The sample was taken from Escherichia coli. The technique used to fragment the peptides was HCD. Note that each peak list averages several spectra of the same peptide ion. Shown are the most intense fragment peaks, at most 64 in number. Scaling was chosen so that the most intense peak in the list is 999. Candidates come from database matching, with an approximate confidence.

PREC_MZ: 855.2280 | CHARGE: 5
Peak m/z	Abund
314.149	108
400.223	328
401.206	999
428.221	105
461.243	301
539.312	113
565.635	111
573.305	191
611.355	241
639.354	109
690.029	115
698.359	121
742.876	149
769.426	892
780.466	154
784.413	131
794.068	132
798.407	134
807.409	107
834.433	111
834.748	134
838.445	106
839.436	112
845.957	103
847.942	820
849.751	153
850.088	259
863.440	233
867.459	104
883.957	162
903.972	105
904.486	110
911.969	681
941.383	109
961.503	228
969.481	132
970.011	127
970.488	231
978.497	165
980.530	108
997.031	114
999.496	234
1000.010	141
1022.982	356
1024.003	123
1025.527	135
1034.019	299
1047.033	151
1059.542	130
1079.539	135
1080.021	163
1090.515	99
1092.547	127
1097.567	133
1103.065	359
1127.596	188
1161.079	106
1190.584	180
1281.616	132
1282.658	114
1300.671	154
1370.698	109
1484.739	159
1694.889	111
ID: GQQYKDGKFTQPFSLVN[Deamidated]QPDAVGAPINAGDFAEQINHIR, probability 0.90
Bonds covered: 15 of 38
Taxon: Escherichia coli
Fragment annotation: 847.942 y15++, 911.969 y17++, 1103.065 y21++, 850.088 y24+++ M+1, 863.440 b15++, 970.488 b17++, 961.503 y18++, 1127.596 y9+, 1484.739 y13+, 780.466 y6+, 849.751 y24+++, 742.876 y13++, 1025.527 b18-H2O++, 798.407 b14-NH3++, 1281.616 b11+, 690.029 b18+++, 997.031 y19++, 1282.658 y11-NH3+, 539.312 y4+, 839.436 y15-NH3++, 565.635 y15+++, 1694.889 y15+, 904.486 b16-NH3++, 1370.698 y12+, 980.530 y8+, 314.149 b3+, 903.972 b16-H2O++